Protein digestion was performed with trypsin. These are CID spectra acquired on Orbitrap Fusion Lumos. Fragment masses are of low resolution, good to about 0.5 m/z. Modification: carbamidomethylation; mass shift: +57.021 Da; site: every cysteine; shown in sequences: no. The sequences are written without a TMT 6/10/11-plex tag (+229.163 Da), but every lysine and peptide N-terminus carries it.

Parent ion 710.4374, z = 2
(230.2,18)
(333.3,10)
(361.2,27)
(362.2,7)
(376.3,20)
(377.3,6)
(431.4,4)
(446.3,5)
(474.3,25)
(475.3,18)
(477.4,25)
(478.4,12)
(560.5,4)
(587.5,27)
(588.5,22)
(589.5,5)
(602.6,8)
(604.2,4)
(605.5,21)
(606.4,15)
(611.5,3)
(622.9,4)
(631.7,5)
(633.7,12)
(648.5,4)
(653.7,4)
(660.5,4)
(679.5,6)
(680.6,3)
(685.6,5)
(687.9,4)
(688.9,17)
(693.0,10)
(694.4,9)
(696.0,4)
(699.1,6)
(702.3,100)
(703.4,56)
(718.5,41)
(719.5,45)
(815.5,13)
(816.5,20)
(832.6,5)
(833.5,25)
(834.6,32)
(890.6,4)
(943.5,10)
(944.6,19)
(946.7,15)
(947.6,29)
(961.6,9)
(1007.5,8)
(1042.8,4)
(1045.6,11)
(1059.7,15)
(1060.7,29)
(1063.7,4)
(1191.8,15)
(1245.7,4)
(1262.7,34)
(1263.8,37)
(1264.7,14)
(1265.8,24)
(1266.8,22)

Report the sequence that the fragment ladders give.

The precursor m/z of 710.4374 at charge 2+ translates to a neutral mass of 1418.860 Da.

y ions read from the C-terminal end; the starting point is water plus a proton (19.018):
y1 376.3: +357.3 = K(+229.16)
y2 477.4: +101.1 = T
y3 605.5: +128.1 = Q
y4 718.5: +113.0 = L/I
y5 833.5: +115.0 = D
y6 946.7: +113.2 = L/I
y7 1059.7: +113.0 = L/I
Step from the final y ion to the whole peptide (MH+): 360.2 = M with the terminal +229.16

Starting from a proton (1.007), the b series reads from the N-terminus:
b1 361.2: +360.2 = M with the terminal +229.16
b2 474.3: +113.1 = L/I
b3 587.5: +113.2 = L/I
b5 815.5: +228.0 = a gap consistent with D + L/I, or E + V, or M + P, or N + N
b6 943.5: +128.0 = Q
From the final b ion to the whole peptide (MH+ minus water): 458.4 = a gap consistent with K(+229.16) + T

Sequence matched: MLLDLQTK (theoretical mass 1418.857 Da). The mass differences alone cannot distinguish L from I.

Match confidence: 99%
Assignments:
  333.3 a1
  361.2 b1
  362.2 b1 13C
  376.3 y1
  377.3 y1 13C
  446.3 a2
  474.3 b2
  477.4 y2
  587.5 b3
  605.5 y3
  718.5 y4
  815.5 b5
  816.5 y5-NH3
  833.5 y5
  943.5 b6
  946.7 y6
  1042.8 y7-NH3
  1059.7 y7